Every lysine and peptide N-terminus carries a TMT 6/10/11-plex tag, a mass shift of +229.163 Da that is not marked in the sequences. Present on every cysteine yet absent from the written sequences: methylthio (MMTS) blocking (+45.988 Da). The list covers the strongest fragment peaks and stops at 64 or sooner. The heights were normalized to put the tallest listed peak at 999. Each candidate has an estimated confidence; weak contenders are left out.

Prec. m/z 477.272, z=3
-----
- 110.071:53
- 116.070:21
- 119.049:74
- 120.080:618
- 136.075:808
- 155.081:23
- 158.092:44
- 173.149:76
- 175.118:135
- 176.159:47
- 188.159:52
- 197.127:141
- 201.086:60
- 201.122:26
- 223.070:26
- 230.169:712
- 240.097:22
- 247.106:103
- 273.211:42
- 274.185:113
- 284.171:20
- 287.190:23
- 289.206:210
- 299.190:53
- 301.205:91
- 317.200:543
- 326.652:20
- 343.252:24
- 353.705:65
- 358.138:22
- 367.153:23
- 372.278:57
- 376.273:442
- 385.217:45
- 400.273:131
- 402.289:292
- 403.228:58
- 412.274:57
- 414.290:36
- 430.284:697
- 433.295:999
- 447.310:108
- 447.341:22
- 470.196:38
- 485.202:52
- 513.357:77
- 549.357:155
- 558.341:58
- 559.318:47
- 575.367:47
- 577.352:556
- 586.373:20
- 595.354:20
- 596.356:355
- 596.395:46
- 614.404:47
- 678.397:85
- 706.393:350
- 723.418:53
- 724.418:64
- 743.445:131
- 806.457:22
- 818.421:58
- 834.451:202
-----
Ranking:
* SLFEQYGK (99%)
Modifications: only the fixed ones | Matched intensity: 74% | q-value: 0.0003 | Neutral mass: 1428.794 Da
Interpreted peaks: F immonium at 120.08 | Y immonium at 136.08 | cleaved tag at 230.17 | a1 at 289.21 | b1 at 317.20 | y1 at 376.27 | a2 at 402.29 | b2-18 at 412.27 | b2 at 430.28 | y2 at 433.30 | a3 at 549.36 | b3 at 577.35 | y3 at 596.36 | a4 at 678.40 | b4 at 706.39 | y4 at 724.42 | a5 at 806.46 | b5 at 834.45

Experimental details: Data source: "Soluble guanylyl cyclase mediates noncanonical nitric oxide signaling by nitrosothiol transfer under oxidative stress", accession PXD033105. The study's record names Mus musculus and Rattus norvegicus. The study asks how soluble guanylyl cyclase (GC1) alpha subunit transfers nitrosothiols to other proteins (transnitrosation) under oxidative stress, including to oxidized thioredoxin 1 and RhoA. Cysteine S-nitrosation targets were identified by TMT-labelled quantitative proteomics with biotin-switch enrichment of modified peptides. Digestion was done with trypsin. Instrument used: Q Exactive HF.